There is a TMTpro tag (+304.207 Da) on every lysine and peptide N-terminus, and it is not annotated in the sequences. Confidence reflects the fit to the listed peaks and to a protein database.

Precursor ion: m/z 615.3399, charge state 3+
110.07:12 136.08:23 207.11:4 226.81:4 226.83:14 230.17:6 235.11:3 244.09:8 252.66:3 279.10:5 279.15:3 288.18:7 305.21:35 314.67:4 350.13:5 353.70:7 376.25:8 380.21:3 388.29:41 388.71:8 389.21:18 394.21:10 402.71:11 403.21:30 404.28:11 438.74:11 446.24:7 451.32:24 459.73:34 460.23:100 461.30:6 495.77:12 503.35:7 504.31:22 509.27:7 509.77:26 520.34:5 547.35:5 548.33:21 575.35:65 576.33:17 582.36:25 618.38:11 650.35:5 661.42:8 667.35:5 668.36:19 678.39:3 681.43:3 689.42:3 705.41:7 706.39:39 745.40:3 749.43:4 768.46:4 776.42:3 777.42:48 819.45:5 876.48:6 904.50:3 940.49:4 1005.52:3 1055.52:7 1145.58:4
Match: VVDSNGEASVMK (prob. 0.90)
Chemical formula: C66[13C]14H136N16[15N]4O26S; Calculated monoisotopic mass: 1843.0006 Da; Precursor mass error: -1.5 ppm; Protein: Uncharacterized protein (Bd1743, Q6MM95); Protein positions: 633-644; Organism: Bdellovibrio bacteriovorus; Precursor neutral mass: 1842.998 Da; Stretches of unproven order: none
Peak assignments: 305.21 (tag ion), 404.28 (b1), 451.32 (y1), 503.35 (b2), 582.36 (y2), 618.38 (b3), 681.43 (y3), 705.41 (b4), 768.46 (y4), 819.45 (b5), 876.48 (b6), 1005.52 (b7), 1145.58 (b9-H2O)

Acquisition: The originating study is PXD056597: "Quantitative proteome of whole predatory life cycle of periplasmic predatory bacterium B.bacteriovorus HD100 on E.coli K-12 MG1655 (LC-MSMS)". The biological source of the sample is Bdellovibrio bacteriovorus HD100. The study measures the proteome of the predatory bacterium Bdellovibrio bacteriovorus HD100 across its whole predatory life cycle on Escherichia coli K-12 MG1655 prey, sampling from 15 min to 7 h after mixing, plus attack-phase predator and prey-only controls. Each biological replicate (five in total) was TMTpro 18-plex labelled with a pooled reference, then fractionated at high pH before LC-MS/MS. Recorded for this sample: strain: HD100 and K-12 MG1655; material: cell pellet; genotype: wild type; medium: Ca/HEPES buffer. Peptides were generated by digestion with trypsin. Measurements were performed with Orbitrap Fusion Lumos as the instrument.